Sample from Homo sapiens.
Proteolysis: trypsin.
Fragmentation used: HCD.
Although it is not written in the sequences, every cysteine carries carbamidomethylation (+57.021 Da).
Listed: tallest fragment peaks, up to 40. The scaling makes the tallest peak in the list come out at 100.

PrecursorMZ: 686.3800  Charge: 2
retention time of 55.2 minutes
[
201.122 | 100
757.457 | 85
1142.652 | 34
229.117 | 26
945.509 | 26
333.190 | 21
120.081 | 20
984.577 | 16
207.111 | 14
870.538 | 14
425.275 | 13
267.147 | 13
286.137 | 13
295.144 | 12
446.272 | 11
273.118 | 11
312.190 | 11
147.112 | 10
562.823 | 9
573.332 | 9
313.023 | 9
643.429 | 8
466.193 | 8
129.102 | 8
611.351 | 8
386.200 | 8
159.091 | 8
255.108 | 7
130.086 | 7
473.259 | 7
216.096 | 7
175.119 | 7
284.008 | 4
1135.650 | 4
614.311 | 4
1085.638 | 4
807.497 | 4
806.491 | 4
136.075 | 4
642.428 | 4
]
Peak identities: {"y(1)-H2O": 129.10, "y(1)-NH3": 130.09, "y(1)": 147.11, "immonium W": 159.09, "a(2)": 201.12, "int. TN": 216.10, "b(2)": 229.12, "int. GTN-H2O": 255.11, "int. GTN": 273.12, "b(3)": 286.14, "int. LPT": 312.19, "y(2)": 333.19, "int. IGTN": 386.20, "int. LPTL": 425.28, "y(3)": 446.27, "y(10)-H2O++": 562.82, "int. PTLLW": 611.35, "b(6)": 614.31, "y(6)": 757.46, "y(7)": 870.54, "y(8)": 984.58, "y(9)": 1085.64, "y(10)": 1142.65}
Call: DIGTNLPTLLWK as its M+1 isotope, 0.90
Mods: none
Calculated mass: 1369.7606 Da
Intensity explained: 74%
Bonds covered: 8 of 11
Source protein: Threonylcarbamoyladenosine tRNA methylthiotransferase (CDKAL1, Q5VV42)
Organism: Homo sapiens
Neutral mass: 1370.745 Da (M+1 peak)